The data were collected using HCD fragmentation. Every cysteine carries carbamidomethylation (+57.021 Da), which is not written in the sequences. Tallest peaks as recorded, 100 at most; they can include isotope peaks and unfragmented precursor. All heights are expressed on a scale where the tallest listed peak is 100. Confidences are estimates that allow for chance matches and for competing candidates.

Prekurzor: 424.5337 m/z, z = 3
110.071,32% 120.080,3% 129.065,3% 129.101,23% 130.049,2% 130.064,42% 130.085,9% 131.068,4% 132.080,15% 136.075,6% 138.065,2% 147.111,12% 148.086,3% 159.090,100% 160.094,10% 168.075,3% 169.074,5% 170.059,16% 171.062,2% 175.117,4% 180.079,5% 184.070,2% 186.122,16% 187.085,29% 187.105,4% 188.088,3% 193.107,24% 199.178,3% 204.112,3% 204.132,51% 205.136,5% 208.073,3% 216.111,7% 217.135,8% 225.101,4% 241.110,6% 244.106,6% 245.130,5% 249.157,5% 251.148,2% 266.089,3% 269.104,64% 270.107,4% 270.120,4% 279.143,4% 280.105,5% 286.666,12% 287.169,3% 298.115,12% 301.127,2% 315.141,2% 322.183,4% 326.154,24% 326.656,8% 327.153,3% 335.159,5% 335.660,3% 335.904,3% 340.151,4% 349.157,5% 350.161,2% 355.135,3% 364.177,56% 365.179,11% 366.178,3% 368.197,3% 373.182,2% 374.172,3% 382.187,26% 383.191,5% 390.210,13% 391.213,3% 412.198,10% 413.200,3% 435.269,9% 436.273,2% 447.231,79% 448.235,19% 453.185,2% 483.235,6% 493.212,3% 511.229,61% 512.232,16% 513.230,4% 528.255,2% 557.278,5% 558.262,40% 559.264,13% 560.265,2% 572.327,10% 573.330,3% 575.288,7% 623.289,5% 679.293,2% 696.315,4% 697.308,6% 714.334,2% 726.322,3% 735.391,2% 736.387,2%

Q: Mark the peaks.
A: 147.111 (y1), 204.132 (y2), 390.210 (y3), 447.231 (y4), 575.288 (y5), 269.104 (b2), 382.187 (b3), 511.229 (b4), 697.308 (b5), 349.157 (b5++), 129.101 (y1-H2O), 130.085 (y1-NH3), 186.122 (y2-H2O), 187.105 (y2-NH3), 373.182 (y3-NH3), 558.262 (y5-NH3), 364.177 (b3-H2O), 679.293 (b5-H2O), 340.151 (b5-H2O++), 241.110 (a2), 483.235 (a4), 216.111 (int(GW-CO)), 217.135 (int(MI-CO)), 244.106 (int(GW)), 245.130 (int(MI)), 301.127 (int(GWG)), 315.141 (int(WQ)), 374.172 (int(MIE)), 110.071 (imm. H), 159.090 (imm. W), 160.094 (imm. W M+1), 205.136 (y2 M+1), 270.107 (b2 M+1), 365.179 (b3-H2O M+1), 383.191 (b3 M+1), 391.213 (y3 M+1), 448.235 (y4 M+1), 512.232 (b4 M+1), 559.264 (y5-NH3 M+1), 560.265 (y5-NH3 M+2)

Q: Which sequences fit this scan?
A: HMIEWQGWGK
Match probability: 0.99

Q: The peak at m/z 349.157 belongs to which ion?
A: m/z 349.157 corresponds to b5++, i.e. the first 5 residues (HMIEW), charge 2+.

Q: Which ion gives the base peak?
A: You are looking at imm. W at m/z 159.090, which corresponds to the immonium ion of tryptophan.

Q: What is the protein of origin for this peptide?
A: Protein FAM131B (FAM131B, Q86XD5), residues 84 to 93.

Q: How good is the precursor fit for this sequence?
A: The m/z calculates to 424.5378, so the error is -9.8 ppm.